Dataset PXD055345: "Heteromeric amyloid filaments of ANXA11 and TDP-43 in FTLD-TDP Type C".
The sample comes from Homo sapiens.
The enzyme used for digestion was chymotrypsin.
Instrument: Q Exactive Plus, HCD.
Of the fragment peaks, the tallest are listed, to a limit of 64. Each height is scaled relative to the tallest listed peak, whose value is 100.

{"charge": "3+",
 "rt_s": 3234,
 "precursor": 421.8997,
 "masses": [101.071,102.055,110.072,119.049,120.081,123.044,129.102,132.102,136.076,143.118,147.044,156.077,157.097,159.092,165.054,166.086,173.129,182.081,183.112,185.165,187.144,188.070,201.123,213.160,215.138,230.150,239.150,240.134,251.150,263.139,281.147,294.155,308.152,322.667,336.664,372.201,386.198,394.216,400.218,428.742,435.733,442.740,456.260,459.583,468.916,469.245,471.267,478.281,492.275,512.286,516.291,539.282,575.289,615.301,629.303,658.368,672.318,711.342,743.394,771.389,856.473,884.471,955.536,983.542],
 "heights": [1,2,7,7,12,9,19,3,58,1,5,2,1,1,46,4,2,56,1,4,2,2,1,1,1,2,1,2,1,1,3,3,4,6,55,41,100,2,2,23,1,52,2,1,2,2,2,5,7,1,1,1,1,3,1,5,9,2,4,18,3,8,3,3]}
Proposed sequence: YRGTHGVIVVY
Conf.: confident, 99%
Not ruled out: none
Modified residues: none
Chemical formula: C59H90N16O15
Calculated mass: 1262.6772 Da
Precursor error: +0.1 ppm
Intensity explained: 66%
Source protein: Ras-related protein Rab-35 (RAB35, Q15286)
Observed mass: 1262.677 Da
Order taken from the database: Y1-H5
Marked peaks: 110.072: immonium H; 129.102: int(GV-CO); 136.076: immonium Y; 157.097: int(GV); 182.081: y1; 185.165: int(VI-CO); 213.160: int(VI); 263.139: y2-H2O; 281.147: y2; 294.155: int(HGV); 308.152: b5^2; 336.664: b6^2; 386.198: b7^2; 442.740: b8^2; 492.275: b9^2; 615.301: b5; 672.318: b6; 743.394: a7; 771.389: b7; 856.473: a8; 884.471: b8; 983.542: b9